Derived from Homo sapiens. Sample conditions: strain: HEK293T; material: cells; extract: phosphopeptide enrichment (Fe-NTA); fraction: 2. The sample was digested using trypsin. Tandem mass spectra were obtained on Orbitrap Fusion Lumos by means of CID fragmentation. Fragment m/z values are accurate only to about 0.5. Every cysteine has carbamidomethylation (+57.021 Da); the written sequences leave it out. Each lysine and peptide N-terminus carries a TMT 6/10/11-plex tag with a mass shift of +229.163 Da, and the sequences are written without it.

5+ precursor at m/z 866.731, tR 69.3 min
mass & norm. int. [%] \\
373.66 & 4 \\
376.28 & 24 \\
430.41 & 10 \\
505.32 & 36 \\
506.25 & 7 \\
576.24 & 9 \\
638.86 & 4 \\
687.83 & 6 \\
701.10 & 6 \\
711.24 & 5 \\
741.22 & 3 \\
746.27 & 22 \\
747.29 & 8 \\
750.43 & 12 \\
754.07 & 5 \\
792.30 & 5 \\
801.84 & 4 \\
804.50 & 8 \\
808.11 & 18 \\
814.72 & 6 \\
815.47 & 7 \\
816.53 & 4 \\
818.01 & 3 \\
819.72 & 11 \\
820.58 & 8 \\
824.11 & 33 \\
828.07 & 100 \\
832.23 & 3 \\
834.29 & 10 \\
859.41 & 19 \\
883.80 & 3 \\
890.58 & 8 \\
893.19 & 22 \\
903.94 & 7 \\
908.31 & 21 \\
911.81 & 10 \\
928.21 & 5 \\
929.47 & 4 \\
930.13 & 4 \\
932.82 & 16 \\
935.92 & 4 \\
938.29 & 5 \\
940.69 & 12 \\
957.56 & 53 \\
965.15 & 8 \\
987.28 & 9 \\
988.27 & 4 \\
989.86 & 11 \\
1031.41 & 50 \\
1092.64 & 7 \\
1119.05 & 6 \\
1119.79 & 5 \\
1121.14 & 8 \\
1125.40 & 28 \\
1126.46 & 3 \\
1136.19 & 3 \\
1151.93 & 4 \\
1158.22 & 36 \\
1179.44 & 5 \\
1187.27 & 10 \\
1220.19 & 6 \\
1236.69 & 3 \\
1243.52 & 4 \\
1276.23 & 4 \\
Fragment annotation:
- 376.28: y1 +K
- 505.32: y2 +E
- 576.24: y3 +A
- 987.28: y6 +DS(ph)E
- 750.43: y10^2+
- 814.72: y11^2+ +E
- 1158.22: y26^3+
- 746.27: b5
- 859.41: b6 +I
- 430.41: b6^2+
- 893.19: b14^2+
- 957.56: b15^2+ +E
- 1031.41: b16^2+ +F
- 1236.69: b19^2+ +S(ph)ED
- 1125.40: y25^3+ or y26-98^3+
- 506.25: y2 isotope
- 747.29: b5 isotope
- 988.27: y6 isotope
Sequence: MAGQEIPEEGREVEEFS(ph)EDDDEDDS(ph)DDS(ph)EAEK
Conf.: fair, 65%
Other possibilities: something else (speculative, 35%)